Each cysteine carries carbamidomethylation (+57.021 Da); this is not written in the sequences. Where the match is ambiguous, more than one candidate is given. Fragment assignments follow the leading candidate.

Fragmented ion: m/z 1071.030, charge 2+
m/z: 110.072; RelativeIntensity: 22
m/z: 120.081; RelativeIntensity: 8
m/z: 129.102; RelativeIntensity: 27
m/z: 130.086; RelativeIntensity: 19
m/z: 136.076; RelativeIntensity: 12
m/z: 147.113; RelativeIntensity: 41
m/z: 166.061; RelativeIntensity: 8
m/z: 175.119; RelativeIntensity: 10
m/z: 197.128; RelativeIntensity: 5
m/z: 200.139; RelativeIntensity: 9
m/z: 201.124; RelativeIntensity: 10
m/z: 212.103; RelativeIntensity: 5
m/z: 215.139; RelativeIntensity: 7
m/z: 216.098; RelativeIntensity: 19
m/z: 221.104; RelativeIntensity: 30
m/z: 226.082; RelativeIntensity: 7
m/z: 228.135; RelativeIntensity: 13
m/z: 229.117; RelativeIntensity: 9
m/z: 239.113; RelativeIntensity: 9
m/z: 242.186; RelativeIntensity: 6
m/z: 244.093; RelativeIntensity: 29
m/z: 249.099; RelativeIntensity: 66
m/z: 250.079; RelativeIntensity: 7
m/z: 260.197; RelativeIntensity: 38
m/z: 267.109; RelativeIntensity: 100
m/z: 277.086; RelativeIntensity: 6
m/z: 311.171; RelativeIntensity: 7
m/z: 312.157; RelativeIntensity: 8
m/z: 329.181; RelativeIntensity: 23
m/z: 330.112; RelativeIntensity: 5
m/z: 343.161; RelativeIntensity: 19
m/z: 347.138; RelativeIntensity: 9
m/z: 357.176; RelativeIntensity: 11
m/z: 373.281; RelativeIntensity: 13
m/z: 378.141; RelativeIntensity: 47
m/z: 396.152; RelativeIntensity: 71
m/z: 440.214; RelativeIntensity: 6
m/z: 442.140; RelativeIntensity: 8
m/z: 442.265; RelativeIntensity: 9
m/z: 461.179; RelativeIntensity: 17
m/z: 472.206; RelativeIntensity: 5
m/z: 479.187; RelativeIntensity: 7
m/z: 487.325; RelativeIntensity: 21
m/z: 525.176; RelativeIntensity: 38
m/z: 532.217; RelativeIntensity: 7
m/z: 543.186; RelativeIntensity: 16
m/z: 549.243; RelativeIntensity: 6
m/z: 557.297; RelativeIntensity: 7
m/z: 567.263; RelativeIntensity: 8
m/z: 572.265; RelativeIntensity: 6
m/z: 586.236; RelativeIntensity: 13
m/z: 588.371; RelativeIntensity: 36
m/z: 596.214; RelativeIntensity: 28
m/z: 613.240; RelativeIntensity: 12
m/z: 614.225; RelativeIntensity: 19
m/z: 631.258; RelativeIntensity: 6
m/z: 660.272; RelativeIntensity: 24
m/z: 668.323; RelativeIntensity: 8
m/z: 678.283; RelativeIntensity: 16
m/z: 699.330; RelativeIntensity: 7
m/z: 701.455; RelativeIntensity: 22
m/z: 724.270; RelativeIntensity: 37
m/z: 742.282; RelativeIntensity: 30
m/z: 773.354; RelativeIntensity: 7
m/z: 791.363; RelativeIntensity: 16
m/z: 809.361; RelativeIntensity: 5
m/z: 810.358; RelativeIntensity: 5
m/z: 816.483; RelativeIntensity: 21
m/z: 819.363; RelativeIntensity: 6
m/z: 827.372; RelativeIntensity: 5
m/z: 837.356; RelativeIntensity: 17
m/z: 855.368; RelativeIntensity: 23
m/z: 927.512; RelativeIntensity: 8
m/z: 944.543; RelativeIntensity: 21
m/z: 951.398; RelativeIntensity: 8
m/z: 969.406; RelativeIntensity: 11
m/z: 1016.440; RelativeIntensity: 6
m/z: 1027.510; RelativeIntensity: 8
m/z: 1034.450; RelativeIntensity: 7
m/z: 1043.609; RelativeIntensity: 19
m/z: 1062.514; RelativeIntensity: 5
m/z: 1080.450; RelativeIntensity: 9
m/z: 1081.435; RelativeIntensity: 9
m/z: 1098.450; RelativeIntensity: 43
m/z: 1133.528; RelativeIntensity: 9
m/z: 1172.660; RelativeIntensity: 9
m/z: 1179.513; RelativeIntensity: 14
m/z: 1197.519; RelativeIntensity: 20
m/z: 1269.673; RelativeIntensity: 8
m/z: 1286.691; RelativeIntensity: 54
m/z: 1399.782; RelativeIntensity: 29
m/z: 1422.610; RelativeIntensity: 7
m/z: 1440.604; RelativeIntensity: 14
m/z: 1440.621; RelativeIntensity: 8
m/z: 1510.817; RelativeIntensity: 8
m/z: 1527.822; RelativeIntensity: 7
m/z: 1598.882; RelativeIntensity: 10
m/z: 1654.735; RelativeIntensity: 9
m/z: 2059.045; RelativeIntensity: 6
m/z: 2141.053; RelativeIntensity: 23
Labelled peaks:
- 147.113: y1
- 260.197: y2
- 373.281: y3
- 487.325: y4
- 588.371: y5
- 701.455: y6
- 816.483: y7
- 944.543: y8
- 1043.609: y9
- 1172.660: y10
- 1286.691: y11
- 1399.782: y12
- 1598.882: y14
- 267.109: b2
- 396.152: b3
- 543.186: b4
- 614.225: b5
- 742.282: b6
- 855.368: b7
- 969.406: b8
- 1098.450: b9
- 1197.519: b10
- 1440.604: b12
- 1654.735: b14
- 129.102: y1-18
- 130.086: y1-17
- 242.186: y2-18
- 927.512: y8-17
- 1269.673: y11-17
- 1510.817: y13-17
- 249.099: b2-18
- 378.141: b3-18
- 479.187: b4-64
- 525.176: b4-18
- 596.214: b5-18
- 678.283: b6-64
- 724.270: b6-18
- 791.363: b7-64
- 837.356: b7-18
- 951.398: b8-18
- 1034.450: b9-64
- 1080.450: b9-18
- 1081.435: b9-17
- 1133.528: b10-64
- 1179.513: b10-18
- 819.363: b14-17^2+
- 239.113: a2
- 586.236: a5
- 827.372: a7
- 1062.514: precursor-17^2+
- 2141.053: precursor
- 197.128: IT-18 internal
- 200.139: IN-28 internal
- 201.124: EV-28 internal
- 215.139: IT internal
- 216.098: TN internal
- 226.082: NE-18 internal
- 228.135: IN internal
- 229.117: EV internal
- 244.093: NE internal
- 277.086: EM(ox) internal
- 311.171: ITN-18 internal
- 329.181: ITN internal
- 343.161: NEV internal
- 347.138: M(ox)AQ internal
- 357.176: INE internal
- 442.265: ITNI internal
- 472.206: EVQD internal
- 110.072: immonium H
Peptide: EHEM(ox)AQINEVQDITNIIK
Confidence: near certain
Modified residues: oxidation on M4
Bond coverage: 16 of 17
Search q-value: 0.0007
From protein: Protein maelstrom homolog isoform X1 (LOC118267391, A0A9R0D225)
Location: 85-102
Neutral mass: 2140.045 Da

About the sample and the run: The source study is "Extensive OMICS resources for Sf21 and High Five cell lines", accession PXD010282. Organisms in this study: Spodoptera frugiperda and Trichoplusia ni. enzyme=trypsin. Fragments with a clear isotope pattern were recalculated as singly charged ions.